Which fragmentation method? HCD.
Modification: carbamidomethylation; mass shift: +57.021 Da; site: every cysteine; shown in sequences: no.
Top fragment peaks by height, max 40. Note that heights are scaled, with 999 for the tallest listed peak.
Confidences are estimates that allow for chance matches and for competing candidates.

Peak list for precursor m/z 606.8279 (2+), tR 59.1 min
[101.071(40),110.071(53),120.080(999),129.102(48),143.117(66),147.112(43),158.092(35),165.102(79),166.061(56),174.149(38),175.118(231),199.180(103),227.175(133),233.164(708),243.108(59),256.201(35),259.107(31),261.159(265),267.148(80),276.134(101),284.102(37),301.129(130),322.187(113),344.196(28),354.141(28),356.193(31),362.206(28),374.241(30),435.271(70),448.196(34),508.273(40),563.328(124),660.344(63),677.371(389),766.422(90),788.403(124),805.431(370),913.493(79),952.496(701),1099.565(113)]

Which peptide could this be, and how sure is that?
LFFQNQLFR
Confidence: 0.99
Close rivals: -

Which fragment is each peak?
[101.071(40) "imm. Q",110.071(53) "?",120.080(999) "imm. F",129.102(48) "?",143.117(66) "?",147.112(43) "?",158.092(35) "y1-NH3",165.102(79) "?",166.061(56) "?",174.149(38) "?",175.118(231) "y1",199.180(103) "?",227.175(133) "?",233.164(708) "a2",243.108(59) "internal QN",256.201(35) "?",259.107(31) "?",261.159(265) "b2",267.148(80) "?",276.134(101) "internal FQ",284.102(37) "?",301.129(130) "?",322.187(113) "y2",344.196(28) "?",354.141(28) "?",356.193(31) "internal NQL",362.206(28) "?",374.241(30) "?",435.271(70) "y3",448.196(34) "?",508.273(40) "?",563.328(124) "y4",660.344(63) "y5-NH3",677.371(389) "y5",766.422(90) "?",788.403(124) "y6-NH3",805.431(370) "y6",913.493(79) "?",952.496(701) "y7",1099.565(113) "y8"]

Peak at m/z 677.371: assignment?
m/z: 677.371 | Ion: y5 | Description: the last 5 residues (NQLFR), charge 1+